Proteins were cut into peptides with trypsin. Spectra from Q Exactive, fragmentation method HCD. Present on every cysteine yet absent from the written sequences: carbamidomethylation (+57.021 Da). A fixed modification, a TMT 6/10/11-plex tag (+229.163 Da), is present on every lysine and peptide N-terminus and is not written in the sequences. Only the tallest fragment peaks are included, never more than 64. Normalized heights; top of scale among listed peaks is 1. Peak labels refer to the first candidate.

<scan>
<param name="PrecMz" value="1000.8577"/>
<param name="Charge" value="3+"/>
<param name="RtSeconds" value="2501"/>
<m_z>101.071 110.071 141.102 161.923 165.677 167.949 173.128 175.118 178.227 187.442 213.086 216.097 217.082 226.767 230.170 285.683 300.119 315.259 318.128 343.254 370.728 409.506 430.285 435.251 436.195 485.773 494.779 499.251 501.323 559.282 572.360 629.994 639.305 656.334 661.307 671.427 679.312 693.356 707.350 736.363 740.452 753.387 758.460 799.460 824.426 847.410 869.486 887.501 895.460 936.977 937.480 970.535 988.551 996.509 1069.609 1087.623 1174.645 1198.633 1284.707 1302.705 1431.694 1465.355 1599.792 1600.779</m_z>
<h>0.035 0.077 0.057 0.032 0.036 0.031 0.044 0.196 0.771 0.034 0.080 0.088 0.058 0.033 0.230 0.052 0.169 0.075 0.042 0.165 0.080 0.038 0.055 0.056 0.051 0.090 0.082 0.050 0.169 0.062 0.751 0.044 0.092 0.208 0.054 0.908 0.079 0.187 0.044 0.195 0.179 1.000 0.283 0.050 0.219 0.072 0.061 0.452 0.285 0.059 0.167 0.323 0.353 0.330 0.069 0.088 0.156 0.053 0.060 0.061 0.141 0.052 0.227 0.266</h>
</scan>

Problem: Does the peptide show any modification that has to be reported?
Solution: No, there is none to report.

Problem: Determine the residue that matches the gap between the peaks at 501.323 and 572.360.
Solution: The distance between the peaks is 71.037, which fits the residue mass of alanine (A), 71.037.

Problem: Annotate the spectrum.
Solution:
Imm-Q 101.07
Imm-H 110.07
y1 175.12
internal-SQ 216.10
internal-SE 217.08
cleaved tag 230.17
internal-SET-H2O 300.12
a1 315.26
internal-SET 318.13
b1 343.25
b2 430.29
internal-PSNH 436.20
b3 501.32
y5 559.28
b4 572.36
y6-NH3 639.31
y6 656.33
b5 671.43
y14-H2O++ 707.35
y7-NH3 736.36
b6-H2O 740.45
y7 753.39
b6 758.46
y8 824.43
b7-H2O 869.49
b7 887.50
y9 895.46
b8-H2O 970.54
b8 988.55
y10 996.51
b9-H2O 1069.61
b9 1087.62
b10 1174.65
b11-H2O 1284.71
b11 1302.71
y14 1431.69
y16 1599.79

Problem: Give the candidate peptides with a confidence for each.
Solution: LSAAVSETVSQVPAPSNHTAAPPPGTER (prob. 99%)

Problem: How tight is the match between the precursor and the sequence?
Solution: Referenced to the computed m/z of 1000.8578, the error is -0.1 ppm.

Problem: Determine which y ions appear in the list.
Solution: y1, y5, y6, y7, y8, y9, y10, y14 and y16.